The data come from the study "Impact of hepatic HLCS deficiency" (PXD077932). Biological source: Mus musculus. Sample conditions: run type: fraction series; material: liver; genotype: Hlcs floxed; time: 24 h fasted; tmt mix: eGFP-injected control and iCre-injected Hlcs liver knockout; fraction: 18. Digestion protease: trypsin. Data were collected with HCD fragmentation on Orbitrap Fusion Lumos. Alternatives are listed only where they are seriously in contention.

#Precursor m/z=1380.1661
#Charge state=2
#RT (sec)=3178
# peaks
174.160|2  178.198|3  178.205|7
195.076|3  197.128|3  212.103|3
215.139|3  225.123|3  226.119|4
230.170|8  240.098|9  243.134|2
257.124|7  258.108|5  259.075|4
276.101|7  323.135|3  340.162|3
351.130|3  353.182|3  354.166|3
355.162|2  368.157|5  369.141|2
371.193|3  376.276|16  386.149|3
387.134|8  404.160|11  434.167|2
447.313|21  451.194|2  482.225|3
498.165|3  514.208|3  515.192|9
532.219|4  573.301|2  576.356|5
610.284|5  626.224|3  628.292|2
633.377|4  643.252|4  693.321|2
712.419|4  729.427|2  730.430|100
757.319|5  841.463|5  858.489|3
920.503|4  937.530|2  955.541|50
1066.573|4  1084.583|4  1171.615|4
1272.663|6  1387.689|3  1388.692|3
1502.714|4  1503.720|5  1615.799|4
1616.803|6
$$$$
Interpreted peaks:
m/z 376.276: y1 +K(tmt)
m/z 447.313: y2 +A
m/z 576.356: y3 +E
m/z 633.377: y4 +G
m/z 730.430: y5 +P
m/z 858.489: y6 +Q
m/z 955.541: y7 +P
m/z 1084.583: y8 +E
m/z 1171.615: y9 +S
m/z 1272.663: y10 +T
m/z 1387.689: y11 +D
m/z 1502.714: y12 +D
m/z 1615.799: y13 +L
m/z 243.134: b2 +EL
m/z 628.292: b5 +EQQ
m/z 712.419: y5-H2O
m/z 841.463: y6-NH3
m/z 937.530: y7-H2O
m/z 1066.573: y8-H2O
m/z 225.123: b2-H2O
m/z 354.166: b3-H2O
m/z 482.225: b4-H2O
m/z 610.284: b5-H2O
m/z 757.319: b6-H2O
m/z 215.139: a2
m/z 226.119: internal PQ
m/z 240.098: internal EQ-H2O
m/z 257.124: internal QQ
m/z 258.108: internal EQ
m/z 276.101: internal QM(ox)
m/z 353.182: internal LEQ-H2O
m/z 355.162: internal EPQ
m/z 371.193: internal LEQ
m/z 404.160: internal QQM(ox)
m/z 532.219: internal QQM(ox)Q
m/z 230.170: tag ion
m/z 1388.692: y11 iso1
m/z 1503.720: y12 iso1
m/z 1616.803: y13 iso1
Top candidate: ELEQQM(ox)QQILDDTSEPQPGEAK(tmt) [0.95]
Modifications: oxidation on M6 and a TMT 6/10/11-plex tag on K22
Calculated monoisotopic mass: 2758.3170 Da
Intensity explained: 79%
Protein match: Carnitine O-palmitoyltransferase 1, liver isoform (Cpt1a, P97742)
Protein positions: 358-379
Organism: Mus musculus
Observed mass: 2758.318 Da
Stretches of unproven order: E1-L2, E3-Q5, M6-I9